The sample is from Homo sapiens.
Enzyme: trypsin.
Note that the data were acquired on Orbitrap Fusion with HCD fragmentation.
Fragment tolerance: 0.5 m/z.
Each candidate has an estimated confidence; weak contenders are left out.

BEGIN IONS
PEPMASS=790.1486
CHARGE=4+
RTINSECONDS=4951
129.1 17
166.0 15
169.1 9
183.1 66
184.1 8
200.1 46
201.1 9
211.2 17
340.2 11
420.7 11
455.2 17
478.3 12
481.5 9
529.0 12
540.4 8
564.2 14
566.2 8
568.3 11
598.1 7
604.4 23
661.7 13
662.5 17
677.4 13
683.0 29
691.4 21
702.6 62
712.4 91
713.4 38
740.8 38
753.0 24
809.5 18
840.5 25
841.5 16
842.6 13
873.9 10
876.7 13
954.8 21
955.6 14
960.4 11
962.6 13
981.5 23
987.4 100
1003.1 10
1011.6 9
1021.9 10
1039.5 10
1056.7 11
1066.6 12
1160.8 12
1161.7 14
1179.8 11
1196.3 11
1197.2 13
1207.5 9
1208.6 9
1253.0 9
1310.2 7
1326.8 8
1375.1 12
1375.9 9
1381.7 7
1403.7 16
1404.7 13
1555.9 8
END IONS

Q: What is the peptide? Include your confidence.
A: AQPLEDLAGLKELFQTPVC[+47.9847]TDKPTTHEK
Conf.: strong

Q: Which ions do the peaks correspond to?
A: 129.1 y1-18, 183.1 b2-17, 200.1 b2, 420.7 y7^2, 478.3 y8^2, 529.0 y9^2, 604.4 y10^2, 702.6 y12^2, 712.4 y6, 713.4 y6 13C, 753.0 y13^2, 840.5 y7, 841.5 y7 13C, 873.9 y23^3, 954.8 y25^3, 1011.6 y17^2, 1039.5 y9-17, 1056.7 y9, 1066.6 y18-18^2, 1160.8 y20^2, 1196.3 y21^2, 1207.5 y10, 1208.6 y10 13C, 1253.0 y22^2, 1310.2 y23^2, 1375.1 y24^2, 1403.7 y12, 1404.7 y12 13C